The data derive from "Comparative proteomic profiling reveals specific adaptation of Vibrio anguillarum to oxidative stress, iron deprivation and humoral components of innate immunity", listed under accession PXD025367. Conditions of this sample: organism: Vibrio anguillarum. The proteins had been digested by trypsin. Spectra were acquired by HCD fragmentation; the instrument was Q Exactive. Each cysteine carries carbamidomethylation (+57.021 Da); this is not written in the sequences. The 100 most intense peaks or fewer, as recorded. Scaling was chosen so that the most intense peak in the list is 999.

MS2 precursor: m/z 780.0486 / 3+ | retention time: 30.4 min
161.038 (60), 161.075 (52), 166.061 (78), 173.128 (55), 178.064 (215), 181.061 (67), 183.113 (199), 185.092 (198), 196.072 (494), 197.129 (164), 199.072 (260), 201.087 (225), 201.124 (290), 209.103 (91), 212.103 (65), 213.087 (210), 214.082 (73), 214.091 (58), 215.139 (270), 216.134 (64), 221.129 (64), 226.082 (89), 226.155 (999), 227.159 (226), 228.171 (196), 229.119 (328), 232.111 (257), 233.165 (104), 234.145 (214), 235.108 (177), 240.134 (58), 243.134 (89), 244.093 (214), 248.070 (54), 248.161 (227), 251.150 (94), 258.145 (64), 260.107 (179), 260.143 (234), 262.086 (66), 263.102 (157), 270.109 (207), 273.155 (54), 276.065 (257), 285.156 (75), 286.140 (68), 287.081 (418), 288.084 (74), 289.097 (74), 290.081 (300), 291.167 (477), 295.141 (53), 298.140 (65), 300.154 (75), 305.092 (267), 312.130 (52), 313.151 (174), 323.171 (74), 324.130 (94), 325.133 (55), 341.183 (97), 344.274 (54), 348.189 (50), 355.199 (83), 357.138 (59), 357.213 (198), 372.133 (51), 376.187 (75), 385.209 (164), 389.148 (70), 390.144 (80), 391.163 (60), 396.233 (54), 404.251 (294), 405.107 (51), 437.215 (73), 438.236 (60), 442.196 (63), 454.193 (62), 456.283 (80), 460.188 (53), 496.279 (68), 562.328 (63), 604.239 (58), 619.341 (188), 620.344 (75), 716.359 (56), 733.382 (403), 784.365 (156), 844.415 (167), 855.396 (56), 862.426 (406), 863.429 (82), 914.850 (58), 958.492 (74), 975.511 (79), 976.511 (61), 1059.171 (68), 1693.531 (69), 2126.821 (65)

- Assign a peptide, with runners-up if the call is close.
  VKEVGADFLDCEIENGGTLGSK, secure

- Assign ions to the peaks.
  y2 234.145 | y3 291.167 | y4 404.251 | y7 619.341 | y8 733.382 | y9 862.426 | y10 975.511 | b2 228.171 | b3 357.213 | b4 456.283 | y2-H2O 216.134 | y3-H2O 273.155 | y8-NH3 716.359 | y9-H2O 844.415 | y10-NH3 958.492 | b5-NH3 496.279 | b7-H2O++ 341.183 | int(LGS-H2O) 240.134 | int(GAD) 244.093 | int(LGS) 258.145 | int(EVG) 286.140 | int(DFL) 376.187 | int(LDC) 389.148 | int(GADF) 391.163 | int(DCE) 405.107 | y7 M+1 620.344 | y9 M+1 863.429 | y10 M+1 976.511

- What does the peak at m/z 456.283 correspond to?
  That's b4 at m/z 456.283, in other words the first 4 residues (VKEV), charge 1+.